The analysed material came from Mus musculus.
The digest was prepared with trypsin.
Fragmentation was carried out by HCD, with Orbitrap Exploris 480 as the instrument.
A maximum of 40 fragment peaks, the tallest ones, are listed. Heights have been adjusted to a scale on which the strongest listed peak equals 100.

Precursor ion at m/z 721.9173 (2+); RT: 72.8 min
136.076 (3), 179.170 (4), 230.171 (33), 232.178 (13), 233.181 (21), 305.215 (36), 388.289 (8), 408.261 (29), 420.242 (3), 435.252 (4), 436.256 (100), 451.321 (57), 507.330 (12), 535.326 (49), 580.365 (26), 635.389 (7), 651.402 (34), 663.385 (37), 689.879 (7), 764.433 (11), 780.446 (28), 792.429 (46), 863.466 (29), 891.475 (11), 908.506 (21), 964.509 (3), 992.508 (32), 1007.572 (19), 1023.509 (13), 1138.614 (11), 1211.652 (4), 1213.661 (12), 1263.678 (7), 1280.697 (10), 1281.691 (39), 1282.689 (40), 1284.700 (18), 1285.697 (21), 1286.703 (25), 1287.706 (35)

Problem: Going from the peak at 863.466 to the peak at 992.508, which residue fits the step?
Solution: The spacing comes out at 129.042. That corresponds to glutamate (E), residue mass 129.043.

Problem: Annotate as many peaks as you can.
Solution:
y1+ +K[+304.2071] 451.32
y2+ +E 580.37
y3+ +A 651.40
y4+ +E 780.45
y5+ +Q 908.51
y6+ +V 1007.57
b1+ +[+304.2071]-M 436.26
b2+ +V 535.33
b3+ +Q 663.39
b4+ +E 792.43
b5+ +A 863.47
b6+ +E 992.51
y5-NH3+ 891.48
a1+ 408.26
a2+ 507.33
a3+ 635.39
a4+ 764.43
a6+ 964.51
cleaved tag 305.22

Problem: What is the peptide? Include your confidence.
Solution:
  [+304.2071]-MVQEAEK[+304.2071] 0.99